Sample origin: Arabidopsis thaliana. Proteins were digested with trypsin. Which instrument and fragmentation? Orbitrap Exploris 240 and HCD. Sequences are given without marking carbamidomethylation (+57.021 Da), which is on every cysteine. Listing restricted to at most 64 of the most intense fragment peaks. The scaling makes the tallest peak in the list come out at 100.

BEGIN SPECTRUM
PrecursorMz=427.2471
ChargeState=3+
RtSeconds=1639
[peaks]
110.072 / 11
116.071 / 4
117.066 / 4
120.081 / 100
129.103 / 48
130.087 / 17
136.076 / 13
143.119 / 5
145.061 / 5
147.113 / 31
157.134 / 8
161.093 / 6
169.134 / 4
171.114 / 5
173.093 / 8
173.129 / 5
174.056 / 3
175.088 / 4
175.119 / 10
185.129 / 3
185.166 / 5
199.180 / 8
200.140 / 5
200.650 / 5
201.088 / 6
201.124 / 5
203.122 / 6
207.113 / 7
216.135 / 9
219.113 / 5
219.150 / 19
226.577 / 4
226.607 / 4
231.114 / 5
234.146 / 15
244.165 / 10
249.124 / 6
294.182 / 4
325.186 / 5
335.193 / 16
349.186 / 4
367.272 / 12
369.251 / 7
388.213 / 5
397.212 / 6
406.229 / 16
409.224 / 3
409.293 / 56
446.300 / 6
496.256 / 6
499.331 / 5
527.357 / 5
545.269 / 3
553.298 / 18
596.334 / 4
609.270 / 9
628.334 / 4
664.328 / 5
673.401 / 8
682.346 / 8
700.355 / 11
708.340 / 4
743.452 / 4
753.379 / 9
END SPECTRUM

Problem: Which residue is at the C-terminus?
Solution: Lysine, written K.

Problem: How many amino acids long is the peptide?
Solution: 12 residues.

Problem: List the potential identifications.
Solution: SKLVVAEFATSK 0.99

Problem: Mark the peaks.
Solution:
120.08 immonium F
129.10 y1-18
130.09 y1-17
147.11 y1
216.14 b2
234.15 y2
335.19 y3
406.23 y4
527.36 b5
553.30 y5
664.33 y6-18
682.35 y6
753.38 y7

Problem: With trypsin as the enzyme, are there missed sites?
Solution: Cleavage did not occur after K2; the total is 1.

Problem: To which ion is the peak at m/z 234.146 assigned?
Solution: The ion y2 accounts for m/z 234.146: the last 2 residues (SK), charge 1+.